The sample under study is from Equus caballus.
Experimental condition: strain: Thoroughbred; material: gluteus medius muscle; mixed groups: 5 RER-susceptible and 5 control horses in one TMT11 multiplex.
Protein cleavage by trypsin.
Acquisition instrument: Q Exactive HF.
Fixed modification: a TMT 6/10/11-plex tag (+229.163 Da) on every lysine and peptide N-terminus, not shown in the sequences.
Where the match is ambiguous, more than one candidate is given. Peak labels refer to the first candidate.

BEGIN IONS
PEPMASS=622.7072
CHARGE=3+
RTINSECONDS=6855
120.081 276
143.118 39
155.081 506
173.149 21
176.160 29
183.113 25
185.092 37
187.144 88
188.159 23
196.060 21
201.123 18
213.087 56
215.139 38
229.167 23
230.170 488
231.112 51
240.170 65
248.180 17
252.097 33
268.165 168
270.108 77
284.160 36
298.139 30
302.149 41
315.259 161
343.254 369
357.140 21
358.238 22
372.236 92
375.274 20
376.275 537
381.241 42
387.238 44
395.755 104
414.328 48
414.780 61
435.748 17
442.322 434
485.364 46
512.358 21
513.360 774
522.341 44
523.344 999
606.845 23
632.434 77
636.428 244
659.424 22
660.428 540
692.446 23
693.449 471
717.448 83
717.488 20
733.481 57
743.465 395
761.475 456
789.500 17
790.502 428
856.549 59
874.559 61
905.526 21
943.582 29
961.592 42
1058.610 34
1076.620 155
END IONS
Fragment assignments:
120.081	F immonium
155.081	internal PG
183.113	internal LS-H2O
185.092	internal DP-CO
187.144	internal TL-CO
201.123	internal LS
213.087	internal DP
215.139	internal TL
230.170	whole tag
268.165	internal PGL
270.108	internal DPG
315.259	a1
343.254	b1
357.140	internal SDPG
376.275	y1
387.238	y5-NH3(2+)
395.755	y5(2+)
414.328	a2
442.322	b2
485.364	a3
513.360	b3
523.344	y2
632.434	a4
636.428	y3
660.428	b4
693.449	y4
733.481	a5
743.465	b5-H2O
761.475	b5
790.502	y5
856.549	b6-H2O
874.559	b6
905.526	y6
943.582	b7-H2O
961.592	b7
1058.610	b8-H2O
1076.620	b8
Peptide: IVAFTLSDPGLFK
Confidence: 99%
Modifications: only the fixed ones
Theoretical neutral mass: 1865.1068 Da
Intensity explained: 90%
Neutral mass: 1865.100 Da